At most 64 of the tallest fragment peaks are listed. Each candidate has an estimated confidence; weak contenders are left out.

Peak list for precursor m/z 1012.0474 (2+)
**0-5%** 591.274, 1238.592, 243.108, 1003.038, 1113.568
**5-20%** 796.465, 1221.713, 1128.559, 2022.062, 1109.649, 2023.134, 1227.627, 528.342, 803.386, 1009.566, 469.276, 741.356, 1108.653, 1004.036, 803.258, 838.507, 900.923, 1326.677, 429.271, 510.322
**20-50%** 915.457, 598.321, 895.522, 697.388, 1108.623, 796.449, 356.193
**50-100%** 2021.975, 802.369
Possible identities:
#1 [Carbamidomethyl]-ANILEVVVNVIPNTEGER (prob. 75%)
#2 other (prob. 25%)
Interpreted peaks:
243.108 → b2
356.193 → b3
469.276 → b4
591.274 → y5
598.321 → b5
697.388 → b6
796.449 → b7
802.369 → y7
895.522 → b8
915.457 → y8
1003.038 → prec-H2O++
1009.566 → b9
1108.623 → b10
1128.559 → y10
1221.713 → b11
1227.627 → y11
1326.677 → y12

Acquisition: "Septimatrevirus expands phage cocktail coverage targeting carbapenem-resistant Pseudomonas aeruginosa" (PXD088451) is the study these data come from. The proteins had been digested by trypsin. Source instrument: timsTOF HT.